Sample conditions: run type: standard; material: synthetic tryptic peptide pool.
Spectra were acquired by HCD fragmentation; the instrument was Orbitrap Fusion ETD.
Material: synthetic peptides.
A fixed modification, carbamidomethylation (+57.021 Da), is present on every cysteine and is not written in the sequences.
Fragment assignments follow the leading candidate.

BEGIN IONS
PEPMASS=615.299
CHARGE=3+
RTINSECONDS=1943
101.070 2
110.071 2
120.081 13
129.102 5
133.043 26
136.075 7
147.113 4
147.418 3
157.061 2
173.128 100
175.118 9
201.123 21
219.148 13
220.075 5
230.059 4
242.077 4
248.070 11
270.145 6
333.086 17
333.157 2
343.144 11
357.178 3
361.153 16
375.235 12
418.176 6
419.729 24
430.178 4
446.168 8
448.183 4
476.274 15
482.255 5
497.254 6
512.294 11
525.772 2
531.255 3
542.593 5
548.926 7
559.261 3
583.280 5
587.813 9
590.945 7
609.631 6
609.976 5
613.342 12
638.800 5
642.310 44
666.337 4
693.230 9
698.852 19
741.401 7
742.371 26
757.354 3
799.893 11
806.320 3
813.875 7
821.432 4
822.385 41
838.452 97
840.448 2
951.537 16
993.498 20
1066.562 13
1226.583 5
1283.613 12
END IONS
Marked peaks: 173.128: a2 | 838.452: y7 | 642.310: y11++ | 822.385: y14++ | 742.371: y13++ | 133.043: imm C(cam) | 419.729: y7++ | 201.123: b2 | 698.852: y12++ | 333.086: int(GCD) | 361.153: b3 | 951.537: y8 | 476.274: y8++ | 1066.562: y9 | 613.342: y5 | 1283.613: y11 | 375.235: y3 | 512.294: y4 | 343.144: b3-H2O | 248.070: int(CS) | 175.118: y1 | 446.168: int(LGCD) | 741.401: y6 | 813.875: y14-NH3++ | 418.176: int(CSLG) | 220.075: int(CS-CO) | 1226.583: y10 | 230.059: int(CS-H2O) | 430.178: b4-H2O | 821.432: y7-NH3 | 448.183: b4 | 333.157: a3 | 110.071: imm H | 101.070: imm Q
Possible peptides:
1. SICSLGCDLPQTHSLR 0.99
Monoisotopic mass: 1842.8717 Da
Explained intensity: 77%
Bond coverage: 13 of 15
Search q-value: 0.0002
Precursor neutral mass: 1842.875 Da